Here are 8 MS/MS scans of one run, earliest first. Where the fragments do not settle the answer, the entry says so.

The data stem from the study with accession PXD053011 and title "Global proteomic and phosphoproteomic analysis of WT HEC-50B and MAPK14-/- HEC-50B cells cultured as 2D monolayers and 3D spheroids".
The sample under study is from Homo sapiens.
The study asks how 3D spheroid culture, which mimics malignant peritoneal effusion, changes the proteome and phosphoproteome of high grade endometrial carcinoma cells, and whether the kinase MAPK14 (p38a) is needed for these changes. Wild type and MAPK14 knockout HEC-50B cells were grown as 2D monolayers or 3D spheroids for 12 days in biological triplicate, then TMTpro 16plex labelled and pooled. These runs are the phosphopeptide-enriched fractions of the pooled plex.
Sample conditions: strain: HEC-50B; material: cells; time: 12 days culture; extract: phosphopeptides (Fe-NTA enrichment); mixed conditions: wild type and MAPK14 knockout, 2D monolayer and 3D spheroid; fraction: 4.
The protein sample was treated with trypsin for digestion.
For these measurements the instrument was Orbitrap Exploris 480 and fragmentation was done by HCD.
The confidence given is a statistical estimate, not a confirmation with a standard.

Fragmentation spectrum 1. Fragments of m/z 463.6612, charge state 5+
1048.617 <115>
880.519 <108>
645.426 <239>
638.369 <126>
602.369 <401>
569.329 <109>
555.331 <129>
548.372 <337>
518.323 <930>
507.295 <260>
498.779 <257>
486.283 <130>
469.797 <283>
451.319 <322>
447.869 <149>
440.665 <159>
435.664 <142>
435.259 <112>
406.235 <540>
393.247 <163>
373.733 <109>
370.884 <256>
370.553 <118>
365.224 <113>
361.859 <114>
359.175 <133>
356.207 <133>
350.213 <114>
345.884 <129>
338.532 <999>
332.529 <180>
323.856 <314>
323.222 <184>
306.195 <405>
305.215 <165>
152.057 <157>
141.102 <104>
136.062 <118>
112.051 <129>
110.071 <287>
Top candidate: (tmtpro)-RERPTS(ph)PAPHRPPK(tmtpro) (confident)
Mass error: -0.9 ppm
Intensity explained: 41%
Backbone bonds with an ion: 7 of 13
Protein match: NAD-dependent protein deacylase sirtuin-6 (SIRT6, Q8N6T7)
Protein's organism: Homo sapiens
Explained peaks: {"imm(H)": 110.07, "whole tag": 305.22, "y3^2": 323.22, "y6^3": 345.88, "b3-NH3^2": 365.22, "b3^2": 373.73, "y1": 451.32, "y5^2": 469.80, "b6-H3PO4^2": 507.30, "y6^2": 518.32, "y2": 548.37, "y8^2": 602.37, "y3": 645.43}

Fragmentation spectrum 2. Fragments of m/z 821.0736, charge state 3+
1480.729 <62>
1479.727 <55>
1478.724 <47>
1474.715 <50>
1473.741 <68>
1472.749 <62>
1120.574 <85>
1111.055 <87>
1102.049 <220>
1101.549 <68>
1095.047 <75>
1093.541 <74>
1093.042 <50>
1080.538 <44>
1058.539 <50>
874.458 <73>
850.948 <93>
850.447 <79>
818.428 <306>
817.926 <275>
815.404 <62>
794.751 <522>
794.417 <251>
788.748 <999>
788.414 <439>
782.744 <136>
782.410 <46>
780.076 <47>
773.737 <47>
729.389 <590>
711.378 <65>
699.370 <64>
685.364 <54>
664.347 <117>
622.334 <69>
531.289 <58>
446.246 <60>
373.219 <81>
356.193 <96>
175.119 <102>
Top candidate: (tmtpro)-TEEARPSPAPGPGT(ph)PTGTPTR (fairly confident)
Mass error: +0.8 ppm
Intensity explained: 67%
Backbone bonds with an ion: 8 of 20
Protein match: TBC1 domain family member 10B (TBC1D10B, Q4KMP7)
Protein's organism: Homo sapiens
Explained peaks: {"y1": 175.12, "y3-NH3": 356.19, "y3": 373.22, "b5^2": 446.25, "y5": 531.29, "b9^2": 622.33, "b3": 664.35, "b11^2": 699.37, "y7-H2O": 711.38, "y7": 729.39, "precursor-H3PO4^3": 788.41, "precursor-H3PO4^3 M+1": 788.75, "precursor-NH3^3": 815.40, "b14-H3PO4^2": 817.93, "b14-H3PO4^2 M+1": 818.43, "y18-H3PO4^2": 850.45, "y18-H3PO4^2 M+1": 850.95, "b5-NH3": 874.46, "b7-NH3": 1058.54, "y12-H3PO4": 1120.57, "y16-H3PO4": 1472.75, "y16-H3PO4 M+1": 1473.74}

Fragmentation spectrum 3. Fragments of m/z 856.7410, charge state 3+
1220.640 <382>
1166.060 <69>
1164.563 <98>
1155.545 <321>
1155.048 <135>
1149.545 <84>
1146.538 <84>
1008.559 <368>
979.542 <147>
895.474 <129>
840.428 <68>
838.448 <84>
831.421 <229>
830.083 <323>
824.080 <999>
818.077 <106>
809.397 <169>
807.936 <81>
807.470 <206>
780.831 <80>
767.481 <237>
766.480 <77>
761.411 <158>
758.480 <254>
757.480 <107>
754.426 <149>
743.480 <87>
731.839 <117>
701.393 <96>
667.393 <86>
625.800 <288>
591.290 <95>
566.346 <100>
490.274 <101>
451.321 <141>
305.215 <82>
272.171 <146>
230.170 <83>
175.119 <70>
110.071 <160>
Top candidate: (tmtpro)-TNSSDSERS(ph)PDLGHSTQIPR (fairly confident)
Mass error: +2.9 ppm
Intensity explained: 51%
Backbone bonds with an ion: 9 of 19
Protein match: Phosphofurin acidic cluster sorting protein 1 (PACS1, Q6VY07)
Protein's organism: Homo sapiens
Explained peaks: {"imm(H)": 110.07, "y1": 175.12, "y2": 272.17, "whole tag": 305.22, "b8^2": 591.29, "b9-H3PO4^2": 625.80, "y6": 701.39, "b11-H3PO4^2": 731.84, "b11^2": 780.83, "b5": 809.40, "precursor-H3PO4^3": 824.08, "y15-H3PO4^2": 831.42, "y7": 838.45, "y8": 895.47, "y9": 1008.56, "y11": 1220.64}

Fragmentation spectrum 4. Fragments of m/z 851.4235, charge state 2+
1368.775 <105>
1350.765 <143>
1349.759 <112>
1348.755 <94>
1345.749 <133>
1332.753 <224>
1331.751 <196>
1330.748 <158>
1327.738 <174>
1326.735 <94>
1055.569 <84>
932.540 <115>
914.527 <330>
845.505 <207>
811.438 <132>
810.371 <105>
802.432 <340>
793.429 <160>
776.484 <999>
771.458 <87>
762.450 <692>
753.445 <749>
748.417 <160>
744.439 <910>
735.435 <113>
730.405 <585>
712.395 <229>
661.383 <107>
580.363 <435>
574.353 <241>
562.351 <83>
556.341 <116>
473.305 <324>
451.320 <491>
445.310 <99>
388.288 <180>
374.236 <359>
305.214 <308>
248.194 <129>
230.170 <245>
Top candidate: (tmtpro)-S(ph)VTSS(ph)PVEK(tmtpro) (confident)
Mass error: +2.4 ppm
Intensity explained: 35%
Backbone bonds with an ion: 3 of 8
Protein match: Meiosis regulator and mRNA stability factor 1 (MARF1, Q9Y4F3)
Protein's organism: Homo sapiens
Explained peaks: {"whole tag": 305.21, "y1": 451.32, "b2-H3PO4": 473.31, "y2-H2O": 562.35, "b3-H3PO4": 574.35, "y2": 580.36, "b4-H3PO4": 661.38, "y4": 776.48, "precursor-H3PO4^2": 802.43, "y5-H3PO4": 845.51, "y6-H3PO4": 932.54}

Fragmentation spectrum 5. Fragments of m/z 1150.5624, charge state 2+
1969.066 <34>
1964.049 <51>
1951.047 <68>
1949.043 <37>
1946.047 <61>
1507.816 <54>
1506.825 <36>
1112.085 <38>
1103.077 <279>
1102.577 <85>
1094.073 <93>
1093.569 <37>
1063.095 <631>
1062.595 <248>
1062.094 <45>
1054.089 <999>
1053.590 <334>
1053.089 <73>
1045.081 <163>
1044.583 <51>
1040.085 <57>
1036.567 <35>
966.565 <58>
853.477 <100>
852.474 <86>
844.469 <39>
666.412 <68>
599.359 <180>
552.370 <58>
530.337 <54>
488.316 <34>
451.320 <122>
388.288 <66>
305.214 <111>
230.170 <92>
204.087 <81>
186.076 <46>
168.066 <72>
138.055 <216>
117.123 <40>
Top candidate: (tmtpro)-S(ph)RS(ph)PESQVIGENTK(tmtpro) (tentative) or (tmtpro)-SRS(ph)PES(ph)QVIGENTK(tmtpro) (doubtful) or (tmtpro)-S(ph)RSPES(ph)QVIGENTK(tmtpro) (doubtful)
Protein match: Isoform 2 of Zinc finger Ran-binding domain-containing protein 2 (ZRANB2, O95218-2)
Protein's organism: Homo sapiens
Explained peaks (top candidate): {"whole tag": 305.21, "y1": 451.32, "b2-H3PO4": 530.34, "y2": 552.37, "y3": 666.41, "y5": 852.47}

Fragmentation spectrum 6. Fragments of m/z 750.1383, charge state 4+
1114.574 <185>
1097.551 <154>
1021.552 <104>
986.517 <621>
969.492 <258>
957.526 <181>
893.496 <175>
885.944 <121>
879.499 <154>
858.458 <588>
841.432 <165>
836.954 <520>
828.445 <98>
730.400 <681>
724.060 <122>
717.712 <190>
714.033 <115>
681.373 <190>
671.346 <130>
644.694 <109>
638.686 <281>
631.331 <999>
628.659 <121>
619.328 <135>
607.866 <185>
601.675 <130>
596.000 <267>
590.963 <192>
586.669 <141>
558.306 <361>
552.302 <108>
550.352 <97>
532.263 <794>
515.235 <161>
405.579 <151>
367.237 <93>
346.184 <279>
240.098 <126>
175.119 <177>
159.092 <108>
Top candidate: (tmtpro)-RHK(tmtpro)S(ph)DNETNLQQQVVWGNR (confident)
Mass error: +0.5 ppm
Intensity explained: 71%
Backbone bonds with an ion: 9 of 18
Protein match: C-myc promoter-binding protein (DENND4A, Q7Z401)
Protein's organism: Homo sapiens
Explained peaks: {"imm(W)": 159.09, "y1": 175.12, "y3": 346.18, "y4-NH3": 515.24, "y4": 532.26, "b4-H3PO4^2": 550.35, "b9^3": 590.96, "b5-H3PO4^2": 607.87, "b10^3": 628.66, "y5": 631.33, "b12^3": 714.03, "y6": 730.40, "b9-H3PO4^2": 836.95, "y7-NH3": 841.43, "y7": 858.46, "b9^2": 885.94, "b10-H3PO4^2": 893.50, "b11-H3PO4^2": 957.53, "y8-NH3": 969.49, "y8": 986.52, "b12-H3PO4^2": 1021.55, "y9-NH3": 1097.55, "y9": 1114.57}

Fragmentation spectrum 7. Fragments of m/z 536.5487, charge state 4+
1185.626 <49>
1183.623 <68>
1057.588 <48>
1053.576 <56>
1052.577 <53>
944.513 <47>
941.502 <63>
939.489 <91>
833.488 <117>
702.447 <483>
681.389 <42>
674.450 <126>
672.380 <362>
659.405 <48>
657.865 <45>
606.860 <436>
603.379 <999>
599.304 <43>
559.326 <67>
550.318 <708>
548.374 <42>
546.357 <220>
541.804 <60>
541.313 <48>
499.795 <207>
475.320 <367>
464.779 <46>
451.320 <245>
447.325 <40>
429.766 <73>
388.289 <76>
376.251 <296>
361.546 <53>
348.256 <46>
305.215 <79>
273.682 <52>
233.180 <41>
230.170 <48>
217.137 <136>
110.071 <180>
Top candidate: (tmtpro)-AVAGVMITAS(ph)HNRK(tmtpro) (confident)
Mass error: +1.3 ppm
Intensity explained: 80%
Backbone bonds with an ion: 9 of 13
Protein match: Glucose 1,6-bisphosphate synthase (PGM2L1, Q6PCE3)
Protein's organism: Homo sapiens
Explained peaks: {"imm(H)": 110.07, "whole tag": 305.22, "a1": 348.26, "b1": 376.25, "y4^2": 429.77, "a2": 447.33, "y1": 451.32, "b2": 475.32, "y6-H3PO4^2": 499.80, "b3": 546.36, "y7-H3PO4^2": 550.32, "y7^2": 599.30, "b4": 603.38, "y8-H3PO4^2": 606.86, "y9-H3PO4^2": 672.38, "a5": 674.45, "b5": 702.45, "b6": 833.49}

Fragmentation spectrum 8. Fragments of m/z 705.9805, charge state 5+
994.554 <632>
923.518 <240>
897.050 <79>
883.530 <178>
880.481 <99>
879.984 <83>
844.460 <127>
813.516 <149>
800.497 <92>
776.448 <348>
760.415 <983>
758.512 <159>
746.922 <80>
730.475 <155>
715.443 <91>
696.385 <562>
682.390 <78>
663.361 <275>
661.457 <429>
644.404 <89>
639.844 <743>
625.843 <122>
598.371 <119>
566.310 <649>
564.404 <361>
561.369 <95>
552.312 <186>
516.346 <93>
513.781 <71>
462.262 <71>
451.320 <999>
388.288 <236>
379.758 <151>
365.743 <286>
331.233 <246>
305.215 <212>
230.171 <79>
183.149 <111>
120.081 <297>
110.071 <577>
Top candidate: (tmtpro)-QTELFAHFIQPAAQK(tmtpro)T(ph)PTS(ph)PLK(tmtpro) (fairly confident) or (tmtpro)-QTELFAHFIQPAAQK(tmtpro)TPT(ph)S(ph)PLK(tmtpro) (doubtful)
Mass error: +0.2 ppm
Intensity explained: 81%
Backbone bonds with an ion: 14 of 21
Protein match: SWI/SNF-related matrix-associated actin-dependent regulator of chromatin subfamily A member 5 (SMARCA5, O60264)
Protein's organism: Homo sapiens
Explained peaks (top candidate): {"imm(H)": 110.07, "imm(F)": 120.08, "whole tag": 305.22, "y3^2": 331.23, "y4-H3PO4^2": 365.74, "y1": 451.32, "y6^2": 513.78, "int. QK(tmtpro)": 561.37, "y2": 564.40, "b7^2": 566.31, "b8^2": 639.84, "y3": 661.46, "b3": 663.36, "b9^2": 696.39, "y4-H3PO4": 730.48, "b10^2": 760.42, "b4": 776.45, "int. PAAQK(tmtpro)": 800.50, "b12^2": 844.46, "b13^2": 879.98, "b13^2 M+1": 880.48, "b5": 923.52, "b6": 994.55}